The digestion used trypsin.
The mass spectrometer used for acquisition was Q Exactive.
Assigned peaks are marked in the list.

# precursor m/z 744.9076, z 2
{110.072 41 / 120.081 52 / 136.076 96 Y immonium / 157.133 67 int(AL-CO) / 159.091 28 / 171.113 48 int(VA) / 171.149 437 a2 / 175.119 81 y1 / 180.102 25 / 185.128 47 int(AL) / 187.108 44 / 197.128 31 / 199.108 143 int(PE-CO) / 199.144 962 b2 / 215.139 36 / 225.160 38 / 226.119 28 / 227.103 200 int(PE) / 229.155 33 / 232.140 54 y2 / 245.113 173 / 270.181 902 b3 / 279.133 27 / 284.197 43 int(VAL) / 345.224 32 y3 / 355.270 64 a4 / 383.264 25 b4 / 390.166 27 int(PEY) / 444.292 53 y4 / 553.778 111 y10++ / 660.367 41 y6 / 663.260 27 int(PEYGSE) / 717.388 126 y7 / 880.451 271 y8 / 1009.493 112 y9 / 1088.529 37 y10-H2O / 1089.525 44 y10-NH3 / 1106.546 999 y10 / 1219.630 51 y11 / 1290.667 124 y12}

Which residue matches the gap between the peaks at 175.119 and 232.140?
The interval measures 57.021 and matches glycine (G), residue mass 57.021.

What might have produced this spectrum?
{"VVALPEYGSEVLGR": 0.99}